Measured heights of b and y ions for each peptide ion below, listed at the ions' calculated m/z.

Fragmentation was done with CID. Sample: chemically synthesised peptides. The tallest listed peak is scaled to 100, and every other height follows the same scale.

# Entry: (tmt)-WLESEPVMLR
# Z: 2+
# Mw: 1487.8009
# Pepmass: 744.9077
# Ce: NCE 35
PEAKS
1314.697  12 b9
1201.612  15 b8
1073.566  47 y9
1070.572  21 b7
971.504  3 b6
960.482  30 y8
874.451  84 b5
831.439  41 y7
658.376  50 b3
615.365  100 y5
529.334  23 b2
419.243  2 y3
416.250  35 b1
288.203  2 y2

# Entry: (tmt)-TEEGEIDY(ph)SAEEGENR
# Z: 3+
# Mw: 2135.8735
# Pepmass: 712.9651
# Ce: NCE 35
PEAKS
1533.620  4 b11
1404.577  14 b10
1333.540  8 b9
1249.437  7 y10
1246.508  26 b8
1134.410  5 y9
1003.478  24 b7
903.839  8 y15(2+)
891.380  30 y8
888.451  54 b6
839.317  7 y14(2+)
804.348  22 y7
775.367  42 b5
774.796  7 y13(2+)
746.285  9 y12(2+)
733.311  52 y6
681.764  49 y11(2+)
646.325  25 b4
625.222  33 y10(2+)
604.269  59 y5
589.303  14 b3
567.709  15 y9(2+)
475.226  100 y4
460.260  12 b2
446.194  12 y8(2+)
418.204  15 y3
402.678  10 y7(2+)
367.159  4 y6(2+)
331.218  6 b1
302.638  3 y5(2+)
289.162  18 y2

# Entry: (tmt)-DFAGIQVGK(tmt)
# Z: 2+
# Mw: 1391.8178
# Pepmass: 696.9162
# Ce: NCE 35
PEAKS
1048.635  44 y8
1017.557  11 b8
960.535  44 b7
901.567  44 y7
861.467  59 b6
830.530  71 y6
773.508  20 y5
733.408  67 b5
660.424  75 y4
620.324  53 b4
563.303  62 b3
532.366  50 y3
492.266  42 b2
433.297  100 y2
376.276  20 y1
345.197  54 b1

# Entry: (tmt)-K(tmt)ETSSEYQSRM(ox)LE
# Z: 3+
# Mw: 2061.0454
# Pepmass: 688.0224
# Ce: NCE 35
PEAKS
706.377  67 b8(2+)
560.816  100 b6(2+)
358.739  33 b2(2+)

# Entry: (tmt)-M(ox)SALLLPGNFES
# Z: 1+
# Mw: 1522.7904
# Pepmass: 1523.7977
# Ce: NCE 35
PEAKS
1418.755  21 b11
1289.713  9 b10
1142.644  7 b9
1028.601  2 b8
989.530  1 y9
876.446  1 y8
874.527  100 b6
763.362  5 y7
761.443  48 b5
650.278  9 y6
648.359  18 b4
535.275  5 b3
464.238  1 b2

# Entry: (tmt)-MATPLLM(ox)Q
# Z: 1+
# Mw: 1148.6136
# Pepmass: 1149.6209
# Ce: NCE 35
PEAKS
1003.552  66 b7
856.516  100 b6
789.417  3 y7
743.432  46 b5
718.380  8 y6
617.333  34 y5
533.295  55 b3
432.248  13 b2
407.196  3 y3
361.211  6 b1

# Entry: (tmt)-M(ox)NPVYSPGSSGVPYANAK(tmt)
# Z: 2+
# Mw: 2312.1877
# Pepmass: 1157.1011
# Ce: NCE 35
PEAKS
1937.927  9 b17
1936.997  6 y17
1866.889  4 b16
1822.954  17 y16
1752.846  2 b15
1725.901  3 y15
1681.809  3 b14
1626.833  25 y14
1463.769  56 y13
1421.693  47 b12
1376.737  82 y12
1322.625  2 b11
1279.684  5 y11
1265.603  4 b10
1222.663  4 y10
1178.571  5 b9
1135.631  10 y9
1091.539  5 b8
1048.599  11 y8
1034.518  2 b7
991.577  3 y7
969.002  2 y17(2+)
937.465  43 b6
911.980  2 y16(2+)
892.509  100 y6
850.433  31 b5
813.920  1 y14(2+)
795.456  2 y5
732.388  1 y13(2+)
688.872  2 y12(2+)
687.370  13 b4
632.393  9 y4
588.301  5 b3
561.356  10 y3
491.249  9 b2
447.313  10 y2
377.206  4 b1
376.276  9 y1

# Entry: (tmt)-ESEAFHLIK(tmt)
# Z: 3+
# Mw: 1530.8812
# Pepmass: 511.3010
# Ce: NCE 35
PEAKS
930.452  2 b6
793.393  64 b5
739.503  3 y4
646.325  11 b4
602.444  63 y3
587.345  2 y8(2+)
578.814  14 b8(2+)
575.287  11 b3
522.272  42 b7(2+)
489.360  95 y2
479.308  11 y6(2+)
465.730  100 b6(2+)
443.789  5 y5(2+)
376.276  38 y1
370.255  20 y4(2+)
359.213  2 b1